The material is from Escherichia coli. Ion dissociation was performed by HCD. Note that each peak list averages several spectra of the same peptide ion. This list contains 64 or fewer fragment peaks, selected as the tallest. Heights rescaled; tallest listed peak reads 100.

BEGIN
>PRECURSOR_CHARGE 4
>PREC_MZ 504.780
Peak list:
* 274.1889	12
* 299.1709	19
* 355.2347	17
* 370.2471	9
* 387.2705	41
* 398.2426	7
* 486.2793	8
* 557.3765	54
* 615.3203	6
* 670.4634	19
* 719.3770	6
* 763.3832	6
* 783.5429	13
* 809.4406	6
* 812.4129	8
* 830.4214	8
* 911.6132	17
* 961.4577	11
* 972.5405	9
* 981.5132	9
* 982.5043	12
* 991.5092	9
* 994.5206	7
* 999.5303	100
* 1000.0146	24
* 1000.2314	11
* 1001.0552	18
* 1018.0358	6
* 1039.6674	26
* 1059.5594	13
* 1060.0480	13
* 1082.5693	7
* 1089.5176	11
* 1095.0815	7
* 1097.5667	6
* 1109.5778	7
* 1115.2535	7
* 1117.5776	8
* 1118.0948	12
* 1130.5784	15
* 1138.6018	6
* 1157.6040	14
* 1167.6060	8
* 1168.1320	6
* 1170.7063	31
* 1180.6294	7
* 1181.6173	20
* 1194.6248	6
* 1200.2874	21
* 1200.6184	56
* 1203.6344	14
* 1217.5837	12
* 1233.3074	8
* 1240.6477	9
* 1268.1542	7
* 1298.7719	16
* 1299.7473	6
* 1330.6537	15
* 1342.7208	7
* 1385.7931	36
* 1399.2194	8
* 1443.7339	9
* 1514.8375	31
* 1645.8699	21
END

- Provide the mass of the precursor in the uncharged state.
  Result 2015.091 Da; calc: (m/z − 1.00728) × 4.

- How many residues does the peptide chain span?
  It has 18 residues.

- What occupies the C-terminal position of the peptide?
  The residue is arginine (R).

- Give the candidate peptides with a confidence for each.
  #1 AAVLMESQM[+15.9949]QQLIGILVR | almost certain

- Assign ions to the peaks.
  274.1889	y2
355.2347	b4
370.2471	y3-NH3
387.2705	y3
486.2793	b5
557.3765	y5
615.3203	b6
670.4634	y6
783.5429	y7
812.4129	b8-H2O
830.4214	b8
911.6132	y8
1039.6674	y9